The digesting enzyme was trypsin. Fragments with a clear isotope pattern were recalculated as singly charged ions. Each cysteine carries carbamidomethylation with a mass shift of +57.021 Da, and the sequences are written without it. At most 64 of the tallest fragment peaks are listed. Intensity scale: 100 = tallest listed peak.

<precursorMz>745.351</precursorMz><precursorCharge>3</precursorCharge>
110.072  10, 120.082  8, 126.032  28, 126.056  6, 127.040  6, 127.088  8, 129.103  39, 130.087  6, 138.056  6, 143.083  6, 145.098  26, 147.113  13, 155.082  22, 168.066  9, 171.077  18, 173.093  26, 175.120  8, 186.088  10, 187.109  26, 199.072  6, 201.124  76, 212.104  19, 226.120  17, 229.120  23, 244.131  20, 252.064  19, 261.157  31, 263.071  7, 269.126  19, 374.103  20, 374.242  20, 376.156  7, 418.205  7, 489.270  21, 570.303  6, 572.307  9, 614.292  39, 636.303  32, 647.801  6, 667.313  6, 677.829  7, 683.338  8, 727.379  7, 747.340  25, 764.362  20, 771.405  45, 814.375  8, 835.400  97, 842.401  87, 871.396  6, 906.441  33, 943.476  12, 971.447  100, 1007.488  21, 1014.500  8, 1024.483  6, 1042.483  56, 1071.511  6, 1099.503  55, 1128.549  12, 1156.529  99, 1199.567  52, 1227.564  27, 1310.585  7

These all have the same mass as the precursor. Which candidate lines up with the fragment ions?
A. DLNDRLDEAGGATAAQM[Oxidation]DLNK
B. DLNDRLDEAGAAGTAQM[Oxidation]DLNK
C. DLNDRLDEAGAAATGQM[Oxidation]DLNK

Answer: A, DLNDRLDEAGGATAAQM[Oxidation]DLNK. Counting the matched b and y ions gives 19 for A, 15 for B and 13 for C.

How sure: 99%
Annotation:
ion	m/z
y1-H2O	129.103
y1-NH3	130.087
internal-AA	143.083
internal-AT-CO	145.098
y1	147.113
internal-AT-H2O	155.082
internal-AT	173.093
internal-AGG	186.088
a2	201.124
b2	229.120
y2-NH3	244.131
y2	261.157
internal-M[Oxidation]D	263.071
y3	374.242
internal-M[Oxidation]DL	376.156
y7++	418.205
y4	489.270
y5-CH4SO	572.307
b5	614.292
y5	636.303
b6	727.379
y6-NH3	747.340
y6	764.362
y7-CH4SO	771.405
y7	835.400
b7	842.401
y8	906.441
b8	971.447
y9	1007.488
b9-H2O	1024.483
b9	1042.483
a10	1071.511
b10	1099.503
b11	1156.529
a12	1199.567
b12	1227.564